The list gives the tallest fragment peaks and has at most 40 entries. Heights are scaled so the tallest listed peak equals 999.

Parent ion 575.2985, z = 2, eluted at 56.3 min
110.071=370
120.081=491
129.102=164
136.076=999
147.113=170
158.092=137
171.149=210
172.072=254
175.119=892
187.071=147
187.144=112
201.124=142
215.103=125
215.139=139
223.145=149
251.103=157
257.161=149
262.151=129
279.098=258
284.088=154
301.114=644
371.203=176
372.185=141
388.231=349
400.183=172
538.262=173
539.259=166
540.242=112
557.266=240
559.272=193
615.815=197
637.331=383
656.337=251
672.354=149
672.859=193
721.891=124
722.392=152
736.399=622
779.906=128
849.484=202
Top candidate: GNEIVVFESR (99%)
Share of listed intensity explained: 40%
Bonds covered: 7 of 9
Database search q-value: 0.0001
From protein: tRNA-2-methylthio-N(6)-dimethylallyladenosine synthase (miaB, A0A857DJH1)
Position in protein: 408-417
Precursor neutral mass: 1148.582 Da
Peak identities:
120.081 imm(F)
158.092 y1-NH3
172.072 b2
175.119 y1
262.151 y2
284.088 b3-NH3
301.114 b3
538.262 y4
637.331 y5
736.399 y6
849.484 y7

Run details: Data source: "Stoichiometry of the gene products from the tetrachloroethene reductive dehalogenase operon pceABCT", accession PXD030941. Sample from Dehalobacter restrictus. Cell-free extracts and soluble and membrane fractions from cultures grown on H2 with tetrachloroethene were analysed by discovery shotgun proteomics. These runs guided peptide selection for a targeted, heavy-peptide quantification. Proteolysis: trypsin. How were the spectra acquired? On Orbitrap Exploris 480, using HCD.